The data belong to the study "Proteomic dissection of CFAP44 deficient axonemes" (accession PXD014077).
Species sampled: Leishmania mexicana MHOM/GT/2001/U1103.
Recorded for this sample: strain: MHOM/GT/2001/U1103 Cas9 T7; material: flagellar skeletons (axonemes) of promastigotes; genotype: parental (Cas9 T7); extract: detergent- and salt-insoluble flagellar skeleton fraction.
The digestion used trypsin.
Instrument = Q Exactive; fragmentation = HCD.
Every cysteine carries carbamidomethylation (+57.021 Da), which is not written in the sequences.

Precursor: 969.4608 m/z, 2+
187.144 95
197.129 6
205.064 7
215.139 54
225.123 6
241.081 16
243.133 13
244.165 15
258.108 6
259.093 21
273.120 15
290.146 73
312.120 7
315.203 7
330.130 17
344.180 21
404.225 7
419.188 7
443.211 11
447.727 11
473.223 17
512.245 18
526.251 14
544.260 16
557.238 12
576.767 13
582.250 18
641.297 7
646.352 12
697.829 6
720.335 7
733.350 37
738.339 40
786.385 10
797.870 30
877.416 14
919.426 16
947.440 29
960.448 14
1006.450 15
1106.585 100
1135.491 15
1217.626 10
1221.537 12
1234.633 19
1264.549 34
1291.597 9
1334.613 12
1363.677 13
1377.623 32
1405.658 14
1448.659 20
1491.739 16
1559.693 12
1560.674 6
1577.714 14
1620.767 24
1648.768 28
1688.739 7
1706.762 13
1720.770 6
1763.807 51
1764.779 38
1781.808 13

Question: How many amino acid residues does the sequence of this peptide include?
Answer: 16 amino acid residues.

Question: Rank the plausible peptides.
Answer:
* TLEEALEEERGVYEDR, 0.90

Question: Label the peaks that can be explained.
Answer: y2+ at 290.146; y3+ at 419.188; y4+ at 582.250; y6+ at 738.339; y8++ at 512.245; y9++ at 576.767; y11++ at 697.829; y12++ at 733.350; y13++ at 797.870; b2+ at 215.139; b3+ at 344.180; b4+ at 473.223; b5+ at 544.260; b7+ at 786.385; b14+ at 1648.768; b15+ at 1763.807; y2-NH3+ at 273.120; y6-H2O+ at 720.335; y7-NH3+ at 877.416; y8-NH3+ at 1006.450; y9-NH3+ at 1135.491; y10-NH3+ at 1264.549; y11-NH3+ at 1377.623; y12-NH3+ at 1448.659; y13-NH3+ at 1577.714; y14-NH3+ at 1706.762; b2-H2O+ at 197.129; b5-H2O+ at 526.251; a2+ at 187.144; a14+ at 1620.767; precursor-H2O++ at 960.448; LE-H2O internal at 225.123; EE-H2O internal at 241.081; LE internal at 243.133; EE internal at 259.093; EEA-H2O internal at 312.120; EEA internal at 330.130; LEEA internal at 443.211

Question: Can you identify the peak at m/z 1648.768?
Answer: The ion at m/z 1648.768 is b14+, corresponding to the first 14 residues (TLEEALEEERGVYE), charge 1+.